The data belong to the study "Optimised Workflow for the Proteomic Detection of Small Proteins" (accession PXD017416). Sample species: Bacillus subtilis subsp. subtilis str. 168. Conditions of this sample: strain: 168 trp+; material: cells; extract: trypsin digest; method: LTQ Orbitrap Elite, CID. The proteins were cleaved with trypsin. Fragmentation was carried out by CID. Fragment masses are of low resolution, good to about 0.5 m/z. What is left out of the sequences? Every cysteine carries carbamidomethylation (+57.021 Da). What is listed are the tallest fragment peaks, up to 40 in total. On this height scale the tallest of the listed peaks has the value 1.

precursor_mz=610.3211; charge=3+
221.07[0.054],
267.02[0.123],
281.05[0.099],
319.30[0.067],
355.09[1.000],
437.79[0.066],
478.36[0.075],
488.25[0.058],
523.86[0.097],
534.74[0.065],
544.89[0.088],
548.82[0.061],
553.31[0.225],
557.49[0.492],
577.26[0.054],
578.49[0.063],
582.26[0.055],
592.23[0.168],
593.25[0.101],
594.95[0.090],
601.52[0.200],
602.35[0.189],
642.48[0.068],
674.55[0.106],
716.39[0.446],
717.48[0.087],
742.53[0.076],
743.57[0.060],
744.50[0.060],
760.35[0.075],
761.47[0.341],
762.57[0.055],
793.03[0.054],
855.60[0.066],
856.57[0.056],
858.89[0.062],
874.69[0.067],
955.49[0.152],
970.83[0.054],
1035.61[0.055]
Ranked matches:
1. DCDILVPAAISNQITAK: 0.90
PTMs: only the fixed ones
Formula: C78H133N21O27S
Calculated mass: 1827.9400 Da
Explained intensity: 40%
Cleavages seen: 6 of 16
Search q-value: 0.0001
Order taken from the database: D1-V6, P7-A9, Q13-I14, T15-K17
Ion assignments:
319.30	y3
281.05	y5 2+
674.55	y6
761.47	y7
874.69	y8
437.79	y8 2+
557.49	y11 2+
716.39	b6
955.49	b9
478.36	b9 2+
578.49	b11 2+
744.50	y7-NH3
717.48	b6 isotope
762.57	y7 isotope